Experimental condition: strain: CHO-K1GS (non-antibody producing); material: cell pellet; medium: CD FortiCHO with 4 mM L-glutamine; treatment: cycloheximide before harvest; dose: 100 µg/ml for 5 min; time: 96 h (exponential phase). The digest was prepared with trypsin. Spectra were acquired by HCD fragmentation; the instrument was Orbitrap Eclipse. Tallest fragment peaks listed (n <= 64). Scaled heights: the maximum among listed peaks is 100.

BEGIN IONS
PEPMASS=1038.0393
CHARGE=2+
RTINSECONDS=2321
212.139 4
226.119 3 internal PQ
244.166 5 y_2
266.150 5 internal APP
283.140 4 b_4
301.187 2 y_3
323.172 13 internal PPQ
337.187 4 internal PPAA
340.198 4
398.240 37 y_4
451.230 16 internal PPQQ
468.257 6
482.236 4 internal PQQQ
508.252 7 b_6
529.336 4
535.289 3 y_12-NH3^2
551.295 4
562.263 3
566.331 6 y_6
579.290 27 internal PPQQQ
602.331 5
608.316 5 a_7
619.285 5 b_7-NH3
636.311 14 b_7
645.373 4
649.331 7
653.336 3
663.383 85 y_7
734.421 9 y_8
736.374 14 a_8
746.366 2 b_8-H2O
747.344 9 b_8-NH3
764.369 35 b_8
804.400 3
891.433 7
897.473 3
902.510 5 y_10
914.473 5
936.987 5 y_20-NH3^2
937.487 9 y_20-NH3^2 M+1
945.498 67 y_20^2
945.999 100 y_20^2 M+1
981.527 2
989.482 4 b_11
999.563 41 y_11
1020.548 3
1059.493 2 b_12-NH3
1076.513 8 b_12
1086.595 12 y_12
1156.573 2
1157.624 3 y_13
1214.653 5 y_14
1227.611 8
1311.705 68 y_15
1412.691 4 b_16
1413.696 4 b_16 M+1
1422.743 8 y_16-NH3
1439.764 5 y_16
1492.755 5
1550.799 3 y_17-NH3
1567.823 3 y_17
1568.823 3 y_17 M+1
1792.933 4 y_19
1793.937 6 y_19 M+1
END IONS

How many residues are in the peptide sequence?
Length: 23 residues.

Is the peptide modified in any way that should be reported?
No.

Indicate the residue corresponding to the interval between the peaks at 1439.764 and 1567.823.
Between the peaks lies a gap of 128.059, matching glutamine (Q), for which the residue mass is 128.059.

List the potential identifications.
#1 GGAPPQQQPGASPPAAPPAPGPK - 0.99

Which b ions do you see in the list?
b4, b6, b7, b8, b11, b12 and b16.